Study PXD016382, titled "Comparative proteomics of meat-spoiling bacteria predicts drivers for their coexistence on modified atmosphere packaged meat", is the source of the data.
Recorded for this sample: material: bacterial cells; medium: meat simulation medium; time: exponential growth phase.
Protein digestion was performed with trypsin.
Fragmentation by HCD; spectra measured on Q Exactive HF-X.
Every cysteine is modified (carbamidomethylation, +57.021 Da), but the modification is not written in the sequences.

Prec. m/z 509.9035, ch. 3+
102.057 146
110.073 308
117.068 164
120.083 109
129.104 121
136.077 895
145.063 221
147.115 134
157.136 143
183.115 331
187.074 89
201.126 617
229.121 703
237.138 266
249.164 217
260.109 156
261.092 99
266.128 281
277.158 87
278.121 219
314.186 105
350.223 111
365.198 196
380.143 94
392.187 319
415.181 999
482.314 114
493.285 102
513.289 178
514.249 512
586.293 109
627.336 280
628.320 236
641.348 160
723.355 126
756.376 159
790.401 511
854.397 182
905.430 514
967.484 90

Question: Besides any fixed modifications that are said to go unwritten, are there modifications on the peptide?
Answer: Negative.

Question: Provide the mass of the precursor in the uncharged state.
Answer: From (m/z − 1.00728) × 3 we get 1526.689 Da.

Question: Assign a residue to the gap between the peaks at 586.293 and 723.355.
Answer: The gap amounts to 137.062; the matching residue is histidine (H) at residue mass 137.059.

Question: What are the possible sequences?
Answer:
- SGEDTAIMHFYEK	very strong, 99%

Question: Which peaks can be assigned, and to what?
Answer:
147.115,y1+
586.293,y4+
723.355,y5+
854.397,y6+
967.484,y7+
145.063,b2+
129.104,y1-H2O+
117.068,a2+
102.057,E immonium
110.073,H immonium
120.083,F immonium
136.077,Y immonium